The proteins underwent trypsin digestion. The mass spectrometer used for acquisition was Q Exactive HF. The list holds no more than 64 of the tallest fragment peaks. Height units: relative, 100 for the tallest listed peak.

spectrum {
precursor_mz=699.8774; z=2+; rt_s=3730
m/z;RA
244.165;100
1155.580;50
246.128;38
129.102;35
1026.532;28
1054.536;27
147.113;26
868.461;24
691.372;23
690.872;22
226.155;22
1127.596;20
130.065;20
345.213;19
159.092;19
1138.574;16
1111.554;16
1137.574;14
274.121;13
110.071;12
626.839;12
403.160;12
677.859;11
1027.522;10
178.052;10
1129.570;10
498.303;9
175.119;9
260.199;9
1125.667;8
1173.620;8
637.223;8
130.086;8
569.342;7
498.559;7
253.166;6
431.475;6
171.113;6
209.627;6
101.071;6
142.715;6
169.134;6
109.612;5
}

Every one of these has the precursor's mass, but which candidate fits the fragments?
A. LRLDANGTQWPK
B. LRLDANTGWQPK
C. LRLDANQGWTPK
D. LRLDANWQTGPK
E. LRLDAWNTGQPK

C
How many b and y ions does each candidate match? 6 for A, 7 for B, 9 for C, 6 for D and 7 for E.

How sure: almost certain
Peak labels:
mz,ion
101.071,imm. Q
129.102,y1-H2O
130.086,y1-NH3
147.113,y1
159.092,imm. W
226.155,y2-H2O
244.165,y2
253.166,b2-NH3
345.213,y3
498.303,b4
569.342,b5
690.872,prec-H2O^2+
691.372,prec-NH3^2+
868.461,b8
1054.536,b9
1111.554,y10-H2O
1127.596,a10
1129.570,y10
1137.574,b10-H2O
1138.574,b10-NH3
1155.580,b10